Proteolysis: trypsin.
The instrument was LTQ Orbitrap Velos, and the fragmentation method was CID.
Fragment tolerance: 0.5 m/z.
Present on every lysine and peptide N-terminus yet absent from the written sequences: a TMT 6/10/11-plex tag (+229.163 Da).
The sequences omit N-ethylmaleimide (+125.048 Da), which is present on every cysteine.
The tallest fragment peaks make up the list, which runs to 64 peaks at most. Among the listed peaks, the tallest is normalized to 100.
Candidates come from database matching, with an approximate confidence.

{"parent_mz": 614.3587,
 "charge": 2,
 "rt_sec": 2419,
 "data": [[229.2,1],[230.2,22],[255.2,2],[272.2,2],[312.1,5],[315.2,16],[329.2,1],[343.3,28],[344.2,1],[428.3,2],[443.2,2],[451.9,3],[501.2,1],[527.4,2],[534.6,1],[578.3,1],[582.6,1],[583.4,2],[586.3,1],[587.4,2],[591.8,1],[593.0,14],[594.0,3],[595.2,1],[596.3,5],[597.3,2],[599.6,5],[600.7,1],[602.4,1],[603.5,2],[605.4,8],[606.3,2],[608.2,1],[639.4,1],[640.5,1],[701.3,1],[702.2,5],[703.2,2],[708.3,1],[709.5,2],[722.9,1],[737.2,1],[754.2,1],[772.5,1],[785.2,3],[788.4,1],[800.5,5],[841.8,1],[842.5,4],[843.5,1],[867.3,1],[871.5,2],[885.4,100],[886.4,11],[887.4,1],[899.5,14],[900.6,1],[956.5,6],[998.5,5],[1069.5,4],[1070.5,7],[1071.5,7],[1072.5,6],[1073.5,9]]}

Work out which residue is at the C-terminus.
Arginine, R.

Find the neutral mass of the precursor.
(m/z − 1.00728) × 2 = 1226.703 Da.

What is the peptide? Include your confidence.
LPSSWVGPR [99%]

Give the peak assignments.
y3-NH3 312.1
a1 315.2
b1 343.3
precursor-H2O++ 605.4
b5 800.5
y8 885.4
y8 13C 886.4
b6 899.5
b6 13C 900.6
b7 956.5

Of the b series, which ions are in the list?
b1, b5, b6 and b7.

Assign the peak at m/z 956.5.
m/z 956.5: b7, the first 7 residues (LPSSWVG), charge 1+.

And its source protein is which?
Lysosomal membrane ascorbate-dependent ferrireductase CYB561A3 (Cyb561a3, Q6P1H1), residues 68 to 76.

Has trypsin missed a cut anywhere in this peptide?
Zero.